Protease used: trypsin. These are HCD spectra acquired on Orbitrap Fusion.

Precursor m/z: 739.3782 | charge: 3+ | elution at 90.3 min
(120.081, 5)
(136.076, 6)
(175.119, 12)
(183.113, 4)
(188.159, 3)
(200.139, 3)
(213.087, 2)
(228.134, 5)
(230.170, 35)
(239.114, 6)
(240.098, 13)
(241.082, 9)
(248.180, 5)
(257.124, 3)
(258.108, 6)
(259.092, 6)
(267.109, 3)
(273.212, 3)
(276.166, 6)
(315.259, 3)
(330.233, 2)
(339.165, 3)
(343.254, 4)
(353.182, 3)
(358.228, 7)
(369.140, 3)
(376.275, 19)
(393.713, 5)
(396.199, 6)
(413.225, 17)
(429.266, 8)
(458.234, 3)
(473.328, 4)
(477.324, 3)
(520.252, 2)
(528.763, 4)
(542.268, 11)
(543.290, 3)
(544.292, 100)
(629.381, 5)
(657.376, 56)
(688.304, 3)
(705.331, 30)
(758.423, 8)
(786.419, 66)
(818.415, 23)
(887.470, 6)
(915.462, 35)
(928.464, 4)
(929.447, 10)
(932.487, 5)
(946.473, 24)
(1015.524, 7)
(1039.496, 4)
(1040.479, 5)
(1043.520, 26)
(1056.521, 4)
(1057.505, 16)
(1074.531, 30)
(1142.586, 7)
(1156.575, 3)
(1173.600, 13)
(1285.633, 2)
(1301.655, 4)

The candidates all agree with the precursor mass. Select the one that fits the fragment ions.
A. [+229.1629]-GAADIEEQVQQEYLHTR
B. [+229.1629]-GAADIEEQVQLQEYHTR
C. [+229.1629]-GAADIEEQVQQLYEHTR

It is C, [+229.1629]-GAADIEEQVQQLYEHTR. b and y ions that find a matching peak: 16 for A, 16 for B and 18 for C.

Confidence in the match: very strong, 99%
Assignments:
m/z 544.292: b4
m/z 786.419: b6
m/z 657.376: b5
m/z 915.462: b7
m/z 230.170: intact tag
m/z 705.331: y5
m/z 1074.531: y8
m/z 1043.520: b8
m/z 946.473: y7
m/z 818.415: y6
m/z 413.225: y3
m/z 1057.505: y8-NH3
m/z 240.098: internal-EQ-H2O
m/z 1173.600: y9
m/z 175.119: y1
m/z 542.268: y4
m/z 929.447: y7-NH3
m/z 241.082: internal-EE-H2O
m/z 758.423: a6
m/z 429.266: b3
m/z 358.228: b2
m/z 1015.524: a8
m/z 1142.586: b9
m/z 276.166: y2
m/z 887.470: a7
m/z 258.108: internal-EQ
m/z 259.092: internal-EE
m/z 396.199: y3-NH3
m/z 239.114: internal-HT
m/z 136.076: imm Y
m/z 228.134: internal-QV
m/z 629.381: a5
m/z 1056.521: y8-H2O
m/z 1301.655: y10
m/z 928.464: y7-H2O
m/z 528.763: y8-H2O++
m/z 257.124: internal-QQ
m/z 267.109: internal-EH
m/z 688.304: y5-NH3
m/z 1156.575: y9-NH3
m/z 200.139: internal-QV-CO
m/z 330.233: a2